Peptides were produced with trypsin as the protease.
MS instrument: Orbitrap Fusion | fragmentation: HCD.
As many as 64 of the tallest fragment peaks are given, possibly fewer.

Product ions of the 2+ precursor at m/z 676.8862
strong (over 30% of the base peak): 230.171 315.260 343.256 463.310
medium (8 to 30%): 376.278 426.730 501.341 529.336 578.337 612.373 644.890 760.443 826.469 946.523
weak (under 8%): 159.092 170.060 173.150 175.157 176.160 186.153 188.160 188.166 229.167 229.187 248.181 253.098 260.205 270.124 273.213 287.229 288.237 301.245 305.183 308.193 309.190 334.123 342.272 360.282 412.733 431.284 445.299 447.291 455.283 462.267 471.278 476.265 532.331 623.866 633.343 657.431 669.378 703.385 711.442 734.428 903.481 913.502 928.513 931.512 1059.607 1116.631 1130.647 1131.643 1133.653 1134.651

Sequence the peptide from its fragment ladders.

For the precursor at m/z 676.8862 in charge state 2+, the neutral mass is 1351.758 Da.

The y ladder begins at 19.018 (water plus a proton) and is read from the C-terminus:
y1 376.278: +357.260 = K(+229.16)
y2 463.310: +87.032 = S
y3 578.337: +115.027 = D
Interval from the last y ion to the full peptide (MH+): 774.43 = an unresolved gap

b series, N-terminal end first, starting from the mass of a proton (1.007):
b1 343.256: +342.249 = L/I with the terminal +229.16
b2 529.336: +186.080 = W

b 529.336 plus y 578.337 differs from the neutral mass plus two protons by 246.10 = a gap (could be M(+15.99) + V, in either order)

These steps get as far as (tmt)-LW[gap 246.10]DSK(tmt), leaving the gaps open. Any L could be I.

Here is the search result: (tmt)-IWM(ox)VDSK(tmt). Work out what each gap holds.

246.10: M(ox)V, 246.104 by calculation
The peptide's calculated mass is 1351.758 Da.

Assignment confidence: 95%
Ions assigned: 159.092 imm W, 230.171 whole tag, 315.260 a1, 343.256 b1, 376.278 y1, 445.299 y2-H2O, 463.310 y2, 501.341 a2, 529.336 b2, 578.337 y3, 612.373 b3-CH4SO, 644.890 prec-CH4SO++, 711.442 b4-CH4SO, 760.443 y5-CH4SO, 826.469 b5-CH4SO, 913.502 b6-CH4SO, 946.523 y6-CH4SO